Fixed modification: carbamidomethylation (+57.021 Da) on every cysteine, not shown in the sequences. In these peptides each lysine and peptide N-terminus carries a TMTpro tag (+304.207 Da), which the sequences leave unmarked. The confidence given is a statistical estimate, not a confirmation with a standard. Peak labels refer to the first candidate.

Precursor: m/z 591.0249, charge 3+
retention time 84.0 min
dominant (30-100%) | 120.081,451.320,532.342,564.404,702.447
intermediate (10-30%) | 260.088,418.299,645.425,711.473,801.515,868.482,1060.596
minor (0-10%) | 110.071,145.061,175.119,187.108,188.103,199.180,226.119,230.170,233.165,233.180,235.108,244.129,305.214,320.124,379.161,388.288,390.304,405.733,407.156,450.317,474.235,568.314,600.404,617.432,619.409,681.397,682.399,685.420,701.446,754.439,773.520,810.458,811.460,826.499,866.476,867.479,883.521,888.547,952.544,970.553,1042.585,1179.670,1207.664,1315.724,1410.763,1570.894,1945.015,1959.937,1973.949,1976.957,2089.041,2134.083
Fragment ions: 451.320 is y1+, 564.404 is y2+, 711.473 is y3+, 826.499 is y4+, 883.521 is y5+, 970.553 is y6+, 418.299 is b1+, 532.342 is b2+, 645.425 is b3+, 702.447 is b4+, 801.515 is b5+, 888.547 is b6+, 1060.596 is b8+, 1207.664 is b9+, 952.544 is y6-H2O+, 685.420 is b4-NH3+, 1042.585 is b8-H2O+, 390.304 is a1+, 617.432 is a3+, 773.520 is a5+, 1179.670 is a9+, 145.061 is internal SG, 187.108 is internal VS, 226.119 is internal GVS-H2O, 244.129 is internal GVS, 260.088 is internal SGD, 320.124 is internal GDF, 407.156 is internal SGDF, 120.081 is Imm-F, 305.214 is cleaved tag
Likeliest peptide: LNLGVSGDFIK (0.99)
Share of listed intensity explained: 81%

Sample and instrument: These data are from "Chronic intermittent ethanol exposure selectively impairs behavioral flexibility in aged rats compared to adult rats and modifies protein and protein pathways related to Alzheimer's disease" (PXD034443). The sample was prepared from Rattus norvegicus. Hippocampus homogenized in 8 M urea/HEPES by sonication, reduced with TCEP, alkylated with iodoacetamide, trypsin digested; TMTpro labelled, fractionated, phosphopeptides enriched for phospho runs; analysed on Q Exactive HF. Experimental condition: material: hippocampus; time: aged (70 weeks old at start); tmt mix: ethanol gavage and water gavage rats; fraction: 14. Protease used: trypsin. Recorded on Q Exactive HF.